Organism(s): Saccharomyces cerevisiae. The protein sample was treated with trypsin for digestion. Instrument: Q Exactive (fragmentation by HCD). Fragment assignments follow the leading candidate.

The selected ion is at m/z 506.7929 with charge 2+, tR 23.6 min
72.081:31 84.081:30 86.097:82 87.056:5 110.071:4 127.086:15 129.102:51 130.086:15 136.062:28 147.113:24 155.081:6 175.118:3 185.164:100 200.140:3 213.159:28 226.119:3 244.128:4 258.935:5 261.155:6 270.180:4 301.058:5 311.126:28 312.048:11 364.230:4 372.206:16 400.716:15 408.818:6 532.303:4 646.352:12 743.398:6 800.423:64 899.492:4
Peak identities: 147.11 y1, 532.30 y5, 646.35 y6, 743.40 y7, 372.21 y7^2+, 800.42 y8, 400.72 y8^2+, 899.49 y9, 213.16 b2, 270.18 b3, 129.10 y1-18, 130.09 y1-17, 185.16 a2, 127.09 int GP-28, 155.08 int GP, 72.08 immonium V, 84.08 immonium K-17, 86.10 immonium L/I, 87.06 immonium N
Sequences that fit:
1. LVGPNGNTLK	firm
Calculated mass: 1011.5713 Da; Matched intensity: 82%; Protein: KRR1 small subunit processome component (KRR1, P25586); Protein positions: 145-154; Order taken from the database: G6-L9